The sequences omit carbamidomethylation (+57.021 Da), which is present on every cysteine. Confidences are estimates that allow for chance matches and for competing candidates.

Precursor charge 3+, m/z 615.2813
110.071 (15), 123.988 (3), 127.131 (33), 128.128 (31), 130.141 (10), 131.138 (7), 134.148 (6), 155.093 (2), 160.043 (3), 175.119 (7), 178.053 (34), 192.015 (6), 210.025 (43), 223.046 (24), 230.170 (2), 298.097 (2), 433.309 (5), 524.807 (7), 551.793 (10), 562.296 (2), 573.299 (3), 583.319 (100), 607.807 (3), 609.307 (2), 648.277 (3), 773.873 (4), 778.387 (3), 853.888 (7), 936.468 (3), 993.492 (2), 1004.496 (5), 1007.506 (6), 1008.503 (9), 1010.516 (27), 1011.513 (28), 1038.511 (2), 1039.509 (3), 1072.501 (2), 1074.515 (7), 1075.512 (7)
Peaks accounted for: 175.12 (y_1), 551.79 (y_10++), 609.31 (y_11++), 773.87 (y_14++), 853.89 (y_15++), 298.10 (b_2), 110.07 (Imm-H)
Peptide candidates:
1) HCNSQN(deam)GERCVAALAR - 80%

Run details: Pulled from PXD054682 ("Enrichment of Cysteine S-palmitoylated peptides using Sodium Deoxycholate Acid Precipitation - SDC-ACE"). Species in the dataset: Acyrthosiphon pisum and Mus musculus. Proteins were cut into peptides with trypsin. Tandem mass spectra were obtained by HCD.